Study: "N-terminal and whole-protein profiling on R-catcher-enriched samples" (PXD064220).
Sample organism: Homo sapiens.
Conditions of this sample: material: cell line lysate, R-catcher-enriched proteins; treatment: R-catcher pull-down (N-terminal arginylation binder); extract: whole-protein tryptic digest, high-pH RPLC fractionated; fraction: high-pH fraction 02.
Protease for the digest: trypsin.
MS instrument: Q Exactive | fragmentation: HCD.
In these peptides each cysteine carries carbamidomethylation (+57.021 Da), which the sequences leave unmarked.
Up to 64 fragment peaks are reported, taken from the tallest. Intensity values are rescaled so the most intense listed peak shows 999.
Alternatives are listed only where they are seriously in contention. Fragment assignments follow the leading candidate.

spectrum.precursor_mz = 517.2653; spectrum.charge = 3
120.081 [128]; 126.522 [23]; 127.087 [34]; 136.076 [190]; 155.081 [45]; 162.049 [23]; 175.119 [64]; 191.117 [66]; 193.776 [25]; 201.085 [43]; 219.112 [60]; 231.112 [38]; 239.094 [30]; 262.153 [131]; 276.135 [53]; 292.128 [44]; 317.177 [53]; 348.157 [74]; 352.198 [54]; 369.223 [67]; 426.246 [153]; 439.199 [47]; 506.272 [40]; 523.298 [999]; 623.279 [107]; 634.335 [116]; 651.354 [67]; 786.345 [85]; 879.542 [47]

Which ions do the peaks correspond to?
120.081 = F immonium; 127.087 = int(PG-CO); 136.076 = Y immonium; 155.081 = int(PG); 175.119 = y(1); 191.117 = a(2); 201.085 = int(AE); 219.112 = b(2); 262.153 = y(5)²⁺; 276.135 = int(FQ); 292.128 = int(QY); 348.157 = b(3); 352.198 = y(3)-NH3; 369.223 = y(3); 426.246 = y(4); 439.199 = int(FQY); 506.272 = y(5)-NH3; 523.298 = y(5); 623.279 = b(5); 634.335 = y(6)-NH3; 651.354 = y(6); 786.345 = b(6)

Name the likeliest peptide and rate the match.
FAEFQYLQPGPPR, confident

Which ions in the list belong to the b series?
b2, b3, b5 and b6.

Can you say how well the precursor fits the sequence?
Calc. m/z 517.2648, error +1.0 ppm.